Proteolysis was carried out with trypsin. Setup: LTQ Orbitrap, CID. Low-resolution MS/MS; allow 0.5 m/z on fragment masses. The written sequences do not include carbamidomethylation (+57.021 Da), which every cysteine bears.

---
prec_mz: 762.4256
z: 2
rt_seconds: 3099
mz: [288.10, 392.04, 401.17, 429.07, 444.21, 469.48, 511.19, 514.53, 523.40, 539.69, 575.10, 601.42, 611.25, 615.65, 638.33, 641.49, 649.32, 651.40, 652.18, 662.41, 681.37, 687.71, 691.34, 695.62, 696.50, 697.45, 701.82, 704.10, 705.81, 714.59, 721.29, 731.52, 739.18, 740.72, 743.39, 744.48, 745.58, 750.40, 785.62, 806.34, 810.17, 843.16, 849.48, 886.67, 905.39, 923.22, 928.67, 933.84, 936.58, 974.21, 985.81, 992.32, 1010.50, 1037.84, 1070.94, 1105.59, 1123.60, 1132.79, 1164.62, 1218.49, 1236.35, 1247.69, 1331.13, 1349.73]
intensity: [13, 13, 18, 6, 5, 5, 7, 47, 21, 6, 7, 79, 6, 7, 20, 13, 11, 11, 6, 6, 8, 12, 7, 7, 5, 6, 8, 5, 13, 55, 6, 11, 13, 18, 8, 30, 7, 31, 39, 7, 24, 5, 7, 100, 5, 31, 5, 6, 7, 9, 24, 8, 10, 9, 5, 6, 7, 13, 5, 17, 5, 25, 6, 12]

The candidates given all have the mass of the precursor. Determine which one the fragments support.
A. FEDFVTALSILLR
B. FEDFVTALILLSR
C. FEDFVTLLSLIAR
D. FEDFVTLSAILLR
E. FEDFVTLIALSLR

FEDFVTALSILLR, choice A. The counts of b and y ions that match are 21 for A, 15 for B, 11 for C, 17 for D and 13 for E.

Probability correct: 0.99
Identified fragments:
- 288.10: y2+
- 401.17: y3+
- 514.53: y4+
- 601.42: y5+
- 714.59: y6+
- 785.62: y7+
- 886.67: y8+
- 985.81: y9+
- 1132.79: y10+
- 1247.69: y11+
- 392.04: b3+
- 638.33: b5+
- 739.18: b6+
- 810.17: b7+
- 923.22: b8+
- 1010.50: b9+
- 1123.60: b10+
- 1349.73: b12+
- 697.45: y6-NH3+
- 721.29: b6-H2O+
- 905.39: b8-H2O+
- 1105.59: b10-H2O+
- 1218.49: b11-H2O+
- 511.19: a4+